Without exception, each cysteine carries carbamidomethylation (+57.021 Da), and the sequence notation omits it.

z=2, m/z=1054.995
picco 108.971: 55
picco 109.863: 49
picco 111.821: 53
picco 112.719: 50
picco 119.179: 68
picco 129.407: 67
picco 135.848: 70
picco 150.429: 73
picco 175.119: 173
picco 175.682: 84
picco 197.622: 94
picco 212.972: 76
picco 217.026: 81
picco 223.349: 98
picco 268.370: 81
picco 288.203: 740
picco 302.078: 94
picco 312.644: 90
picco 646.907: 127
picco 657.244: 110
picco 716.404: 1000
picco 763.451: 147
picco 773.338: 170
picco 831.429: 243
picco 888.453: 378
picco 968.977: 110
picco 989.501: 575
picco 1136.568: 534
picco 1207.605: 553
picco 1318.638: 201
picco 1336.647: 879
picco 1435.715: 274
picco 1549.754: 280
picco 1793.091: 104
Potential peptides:
1. GDGTTQNVEAFTGN(+0.98)GKQDIR [99%]
Elemental formula: C86H137N27O35
Cleavages seen: 12 of 19
Residues whose order the peaks leave open: G1-D2, G3-Q6, G15-D18
Matched peaks:
* 175.119 = y1
* 288.203 = y2
* 716.404 = y6
* 831.429 = y7
* 888.453 = y8
* 989.501 = y9
* 1136.568 = y10
* 1207.605 = y11
* 1336.647 = y12
* 1435.715 = y13
* 1549.754 = y14
* 968.977 = y18(2+)
* 773.338 = b8
* 1318.638 = y12-H2O
* 657.244 = b7-NH3

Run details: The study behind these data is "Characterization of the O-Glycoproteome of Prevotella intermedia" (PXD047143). In terms of species, the sample is from Prevotella intermedia ATCC 25611 = DSM 20706. Experimental condition: strain: ATCC 25611. Digestion was done with trypsin. Mass spectrometer: Orbitrap Fusion Lumos.